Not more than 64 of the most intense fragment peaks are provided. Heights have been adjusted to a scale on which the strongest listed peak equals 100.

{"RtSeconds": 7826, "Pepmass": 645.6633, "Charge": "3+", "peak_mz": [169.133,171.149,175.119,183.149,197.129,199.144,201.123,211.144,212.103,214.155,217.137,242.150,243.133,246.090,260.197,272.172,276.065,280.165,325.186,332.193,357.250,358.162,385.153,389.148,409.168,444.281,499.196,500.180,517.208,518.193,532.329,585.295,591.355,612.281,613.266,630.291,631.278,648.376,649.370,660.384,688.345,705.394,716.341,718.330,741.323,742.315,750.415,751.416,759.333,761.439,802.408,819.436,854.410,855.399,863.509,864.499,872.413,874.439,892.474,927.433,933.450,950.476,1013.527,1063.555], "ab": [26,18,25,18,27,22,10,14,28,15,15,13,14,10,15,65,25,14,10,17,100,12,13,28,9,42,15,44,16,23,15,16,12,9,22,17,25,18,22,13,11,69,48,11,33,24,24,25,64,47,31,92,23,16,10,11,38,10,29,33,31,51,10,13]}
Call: QIC[Carbamidomethyl]DLELLMNGGFSPLK
Conf.: high
Next best: none in contention
Chemical formula: C85H139N21O26S2
Intensity explained: 60%
Protein match: Adenylyl-sulfate kinase (sat, Q5LV02)
Position in protein: 39-55
Residues the ladder does not order: Q1-I2, C3-D4, L16-K17
Fragment assignments:
mz,ion
260.197,y2 +LK
357.250,y3 +P
444.281,y4 +S
591.355,y5 +F
648.376,y6 +G
705.394,y7 +G
819.436,y8 +N
950.476,y9 +M
1063.555,y10 +L
242.150,b2 +QI
517.208,b4 +C[Carbamidomethyl]D
630.291,b5 +L
759.333,b6 +E
872.413,b7 +L
802.408,y8-17
933.450,y9-17
385.153,b3-17
499.196,b4-18
500.180,b4-17
612.281,b5-18
613.266,b5-17
741.323,b6-18
742.315,b6-17
854.410,b7-18
855.399,b7-17
214.155,a2
183.149,PL-28 internal
211.144,PL internal
243.133,LE internal
246.090,MN internal
276.065,C[Carbamidomethyl]D internal
358.162,DLE internal
389.148,IC[Carbamidomethyl]D internal
518.193,C[Carbamidomethyl]DLE internal

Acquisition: Species in the dataset: Alteromonas macleodii and Ruegeria pomeroyi DSS-3. Conditions of this sample: strain: DSS-3; material: cells; medium: acetate. Peptides were generated by digestion with trypsin. Instrument | Orbitrap Fusion.